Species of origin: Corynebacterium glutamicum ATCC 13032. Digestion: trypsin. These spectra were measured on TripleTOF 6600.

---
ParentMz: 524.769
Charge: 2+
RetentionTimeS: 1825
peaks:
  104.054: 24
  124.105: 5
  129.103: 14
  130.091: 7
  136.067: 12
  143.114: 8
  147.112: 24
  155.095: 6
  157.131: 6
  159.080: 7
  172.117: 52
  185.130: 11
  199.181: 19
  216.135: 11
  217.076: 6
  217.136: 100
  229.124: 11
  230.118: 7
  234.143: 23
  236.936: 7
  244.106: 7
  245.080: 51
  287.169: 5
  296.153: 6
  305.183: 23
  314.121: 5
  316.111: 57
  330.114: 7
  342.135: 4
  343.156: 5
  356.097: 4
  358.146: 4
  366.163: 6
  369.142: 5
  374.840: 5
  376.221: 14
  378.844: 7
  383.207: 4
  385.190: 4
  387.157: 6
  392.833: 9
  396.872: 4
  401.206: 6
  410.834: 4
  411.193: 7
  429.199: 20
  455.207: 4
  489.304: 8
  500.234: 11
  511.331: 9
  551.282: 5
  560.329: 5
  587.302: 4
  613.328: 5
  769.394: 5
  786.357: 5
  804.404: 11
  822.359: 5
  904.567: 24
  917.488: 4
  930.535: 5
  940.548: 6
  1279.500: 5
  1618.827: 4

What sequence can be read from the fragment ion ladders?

Precursor neutral mass is 1047.523 Da (m/z 524.769, charge state 2+).

The y series goes from the C-terminus, and its starting value is water plus a proton (19.018):
y1 147.112: +128.094 = K
y2 234.143: +87.031 = S
y3 305.183: +71.040 = A
y4 376.221: +71.038 = A
y5 489.304: +113.083 = L/I
y6 560.329: +71.025 = A
y8 804.404: +244.075 = possibly D + E, or M(+15.99) + P
y9 917.488: +113.084 = L/I
Subtract the last y ion from the whole peptide (MH+): 131.04 = M

Combined: ML[244.075]ALAASK. These steps give only the mass of each gap. L = Leu or Ile.

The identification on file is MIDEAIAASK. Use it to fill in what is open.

Gap 244.075 -> DE (244.070)
Its calculated mass is 1047.527 Da, and the precursor gives 1047.523.

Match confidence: 99%
Peak labels: [(217.136, "a2"), (316.111, "DEA internal"), (104.054, "immonium M"), (147.112, "y1"), (305.183, "y3"), (234.143, "y2"), (129.103, "y1-H2O"), (376.221, "y4"), (804.404, "y8"), (216.135, "y2-H2O"), (489.304, "y5"), (287.169, "y3-H2O"), (560.329, "y6"), (917.488, "y9")]